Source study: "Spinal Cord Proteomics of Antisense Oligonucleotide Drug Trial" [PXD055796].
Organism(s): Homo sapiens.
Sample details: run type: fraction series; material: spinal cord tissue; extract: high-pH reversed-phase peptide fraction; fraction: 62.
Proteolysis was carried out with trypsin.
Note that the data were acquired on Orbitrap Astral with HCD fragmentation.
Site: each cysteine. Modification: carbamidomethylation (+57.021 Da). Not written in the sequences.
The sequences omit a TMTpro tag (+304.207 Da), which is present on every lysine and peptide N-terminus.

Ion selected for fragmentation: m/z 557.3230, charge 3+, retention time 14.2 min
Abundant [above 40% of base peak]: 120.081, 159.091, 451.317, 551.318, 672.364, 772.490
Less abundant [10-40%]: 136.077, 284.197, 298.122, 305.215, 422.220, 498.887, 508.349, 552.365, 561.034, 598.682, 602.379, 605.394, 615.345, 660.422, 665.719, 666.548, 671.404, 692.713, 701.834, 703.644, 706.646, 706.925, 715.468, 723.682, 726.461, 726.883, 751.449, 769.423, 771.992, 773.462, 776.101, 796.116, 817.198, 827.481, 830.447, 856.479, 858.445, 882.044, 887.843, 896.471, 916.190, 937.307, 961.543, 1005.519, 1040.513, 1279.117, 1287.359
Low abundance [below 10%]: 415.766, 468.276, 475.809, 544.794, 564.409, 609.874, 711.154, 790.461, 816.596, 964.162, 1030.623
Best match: YFGWFLTK
Est. probability: 99%
Modifications: only the fixed ones
Elemental formula: C72[13C]14H122N12[15N]4O17
Precursor mass error: -3.2 ppm
Bonds covered: 7 of 7
Measured neutral mass: 1668.947 Da
Order taken from the database: none
Fragment ions: 451.317 is y1 | 552.365 is y2 | 468.276 is b1 | 615.345 is b2 | 672.364 is b3 | 858.445 is b4 | 1005.519 is b5 | 830.447 is a4 | 551.318 is p-H2O+++ | 120.081 is imm. F | 136.077 is imm. Y | 159.091 is imm. W | 305.215 is whole tag